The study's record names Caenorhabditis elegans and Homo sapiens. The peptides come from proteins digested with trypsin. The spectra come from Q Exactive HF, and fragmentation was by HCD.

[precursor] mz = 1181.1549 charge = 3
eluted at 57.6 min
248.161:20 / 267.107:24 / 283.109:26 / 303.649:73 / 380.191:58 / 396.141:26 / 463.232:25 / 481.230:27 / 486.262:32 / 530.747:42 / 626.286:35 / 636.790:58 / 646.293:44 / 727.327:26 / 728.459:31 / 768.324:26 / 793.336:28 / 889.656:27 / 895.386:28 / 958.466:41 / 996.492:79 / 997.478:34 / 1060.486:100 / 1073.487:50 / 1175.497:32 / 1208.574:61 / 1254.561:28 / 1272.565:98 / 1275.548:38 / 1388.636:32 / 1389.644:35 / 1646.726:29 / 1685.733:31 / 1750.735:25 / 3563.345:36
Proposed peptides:
1) IEHTYTGGVDSDLGEAM[Oxidation]SDC[Carbamidomethyl]DPDGPLM[Oxidation]C[Carbamidomethyl]HTTK - 0.90
PTMs: oxidation on M17, carbamidomethylation on C20, oxidation on M27 and carbamidomethylation on C28
Formula: C143H221N39O58S4
Calculated monoisotopic mass: 3540.4426 Da
Mass error: +0.1 ppm
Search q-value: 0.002
Protein's organism: Homo sapiens
Measured neutral mass: 3540.443 Da
Assignments:
| m/z | ion |
|---|---|
| 248.161 | y2 |
| 267.107 | internal-EH |
| 380.191 | b3 |
| 463.232 | b4-H2O |
| 486.262 | y4 |
| 530.747 | y9++ |
| 626.286 | b5-H2O |
| 636.790 | y11++ |
| 646.293 | y5 |
| 727.327 | b6-H2O |
| 793.336 | y6 |
| 958.466 | b9 |
| 996.492 | y9-CH4SO |
| 1060.486 | y9 |
| 1073.487 | b10 |
| 1175.497 | y10 |
| 1208.574 | y11-CH4SO |
| 1254.561 | y11-H2O |
| 1272.565 | y11 |
| 1275.548 | b12 |
| 1388.636 | b13 |
| 1389.644 | b13 iso1 |